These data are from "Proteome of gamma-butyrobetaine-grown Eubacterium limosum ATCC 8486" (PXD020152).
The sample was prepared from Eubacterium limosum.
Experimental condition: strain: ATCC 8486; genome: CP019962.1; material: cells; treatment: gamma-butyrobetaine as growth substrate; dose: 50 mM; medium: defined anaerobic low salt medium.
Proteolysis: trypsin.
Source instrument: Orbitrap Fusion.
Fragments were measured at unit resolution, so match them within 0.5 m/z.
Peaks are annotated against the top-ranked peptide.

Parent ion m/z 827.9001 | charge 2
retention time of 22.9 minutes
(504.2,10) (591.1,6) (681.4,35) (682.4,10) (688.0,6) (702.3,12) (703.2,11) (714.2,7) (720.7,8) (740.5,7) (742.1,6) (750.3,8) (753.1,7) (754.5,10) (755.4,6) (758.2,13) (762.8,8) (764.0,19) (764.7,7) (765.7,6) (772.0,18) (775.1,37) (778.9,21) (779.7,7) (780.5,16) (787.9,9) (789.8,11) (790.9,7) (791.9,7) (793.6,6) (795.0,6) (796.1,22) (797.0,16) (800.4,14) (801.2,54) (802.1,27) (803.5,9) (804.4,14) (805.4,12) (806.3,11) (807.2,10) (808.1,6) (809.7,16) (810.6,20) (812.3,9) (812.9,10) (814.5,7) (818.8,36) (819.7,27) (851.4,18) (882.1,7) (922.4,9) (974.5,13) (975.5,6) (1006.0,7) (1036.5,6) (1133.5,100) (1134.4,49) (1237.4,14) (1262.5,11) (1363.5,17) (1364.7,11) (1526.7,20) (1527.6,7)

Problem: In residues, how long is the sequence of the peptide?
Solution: Number of residues: 15.

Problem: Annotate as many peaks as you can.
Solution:
- y11, 1133.5
- y11 M+1, 1134.4
- prec-18^2, 818.8
- y6, 681.4
- y14, 1526.7
- y14^2, 764.0
- y8, 851.4
- y13, 1363.5
- y7, 780.5
- b7, 804.4
- b9, 974.5
- y12, 1262.5
- y13 M+1, 1364.7
- b4-18, 504.2
- y6 M+1, 682.4
- y9, 922.4
- y14 M+1, 1527.6
- a5, 591.1
- y10, 1036.5
- b9 M+1, 975.5

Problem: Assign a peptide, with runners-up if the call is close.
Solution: KYTEPNAAVGC(cam)GPYK
ID confidence: 0.99
Could also be: none